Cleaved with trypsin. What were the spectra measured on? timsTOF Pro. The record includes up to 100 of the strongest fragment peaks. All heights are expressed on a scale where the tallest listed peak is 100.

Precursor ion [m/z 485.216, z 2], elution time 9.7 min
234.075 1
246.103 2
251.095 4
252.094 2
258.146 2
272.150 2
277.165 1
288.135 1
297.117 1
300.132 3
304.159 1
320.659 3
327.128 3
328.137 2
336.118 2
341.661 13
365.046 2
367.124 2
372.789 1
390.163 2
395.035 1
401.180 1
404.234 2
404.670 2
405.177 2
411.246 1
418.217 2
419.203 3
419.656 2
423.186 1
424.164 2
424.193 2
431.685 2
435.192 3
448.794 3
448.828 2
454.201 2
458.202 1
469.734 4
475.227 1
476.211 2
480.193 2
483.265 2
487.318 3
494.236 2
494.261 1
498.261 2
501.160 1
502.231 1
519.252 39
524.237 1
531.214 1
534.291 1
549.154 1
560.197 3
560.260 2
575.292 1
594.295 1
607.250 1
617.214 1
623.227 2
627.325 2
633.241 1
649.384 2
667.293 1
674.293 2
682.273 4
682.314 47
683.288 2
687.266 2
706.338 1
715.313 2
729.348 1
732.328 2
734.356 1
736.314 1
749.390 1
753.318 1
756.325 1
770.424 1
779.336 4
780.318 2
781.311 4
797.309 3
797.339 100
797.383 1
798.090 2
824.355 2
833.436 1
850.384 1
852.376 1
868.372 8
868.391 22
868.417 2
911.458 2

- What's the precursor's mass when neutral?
  Neutral mass: 968.417 Da; formula: (m/z − 1.00728) × 2.

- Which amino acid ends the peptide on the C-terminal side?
  It is arginine (R).

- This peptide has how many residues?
  8 residues long.

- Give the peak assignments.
  304.16 (y2+); 519.25 (y4+); 682.31 (y5+); 341.66 (y5++); 797.34 (y6+); 868.37 (y7+); 401.18 (y3-NH3+); 502.23 (y4-NH3+); 779.34 (y6-H2O+); 780.32 (y6-NH3+); 390.16 (y6-H2O++); 476.21 (precursor-H2O++)

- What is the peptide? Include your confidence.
  TADYTNER (prob. 0.99)

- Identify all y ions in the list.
  y2, y4, y5, y6 and y7.

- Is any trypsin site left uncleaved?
  There are none.